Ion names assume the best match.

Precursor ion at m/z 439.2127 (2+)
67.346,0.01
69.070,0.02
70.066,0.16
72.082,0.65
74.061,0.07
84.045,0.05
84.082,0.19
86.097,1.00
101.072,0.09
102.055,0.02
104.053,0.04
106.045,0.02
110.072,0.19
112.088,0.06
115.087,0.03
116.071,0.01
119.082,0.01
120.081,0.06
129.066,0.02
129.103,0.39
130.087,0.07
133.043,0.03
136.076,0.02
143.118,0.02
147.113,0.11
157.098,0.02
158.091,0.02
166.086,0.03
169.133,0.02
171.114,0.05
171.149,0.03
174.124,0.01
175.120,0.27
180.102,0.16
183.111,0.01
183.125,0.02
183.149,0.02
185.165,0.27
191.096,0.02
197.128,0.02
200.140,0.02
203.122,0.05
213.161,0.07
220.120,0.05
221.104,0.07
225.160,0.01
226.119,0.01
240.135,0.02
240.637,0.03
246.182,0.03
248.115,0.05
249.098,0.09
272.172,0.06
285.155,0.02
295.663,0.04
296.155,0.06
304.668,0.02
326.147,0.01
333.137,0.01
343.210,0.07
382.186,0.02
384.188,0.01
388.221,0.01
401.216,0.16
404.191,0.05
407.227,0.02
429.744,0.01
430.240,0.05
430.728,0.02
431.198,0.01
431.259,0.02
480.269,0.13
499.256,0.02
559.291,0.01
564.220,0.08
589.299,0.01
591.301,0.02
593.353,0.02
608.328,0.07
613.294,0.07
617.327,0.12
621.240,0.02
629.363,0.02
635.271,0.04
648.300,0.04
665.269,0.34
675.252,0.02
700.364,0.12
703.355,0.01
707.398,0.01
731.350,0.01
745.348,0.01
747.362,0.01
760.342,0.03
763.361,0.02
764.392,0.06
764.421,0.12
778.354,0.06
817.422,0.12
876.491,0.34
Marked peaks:
175.120,y(1) +R
404.191,y(3) +ND
564.220,y(4) +C(+57.02)
665.269,y(5) +T
333.137,y(5)^2+
778.354,y(6) +L
213.161,b(2) +VL
158.091,y(1)-NH3
760.342,y(6)-H2O
185.165,a(2)
72.082,immonium V
74.061,immonium T
86.097,immonium L/I
112.088,immonium R-NH3
133.043,immonium C(cam)
Possible peptides:
  VLTC(+57.02)NDR 98%
Calculated mass: 876.4124 Da
Intensity explained: 40%
Backbone bonds with an ion: 5 of 6
Taxon: Streptomyces rimosus
Residues the ladder does not order: N5-D6

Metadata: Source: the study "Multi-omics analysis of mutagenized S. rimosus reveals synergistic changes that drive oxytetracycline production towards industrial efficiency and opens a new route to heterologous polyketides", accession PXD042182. Species of origin: Streptomyces rimosus subsp. rimosus. Sample details: material: cells. The peptides come from proteins digested with trypsin. For these measurements the instrument was Q Exactive HF. Multiply charged fragments may be listed at their singly charged m/z, since the data were charge-deconvoluted.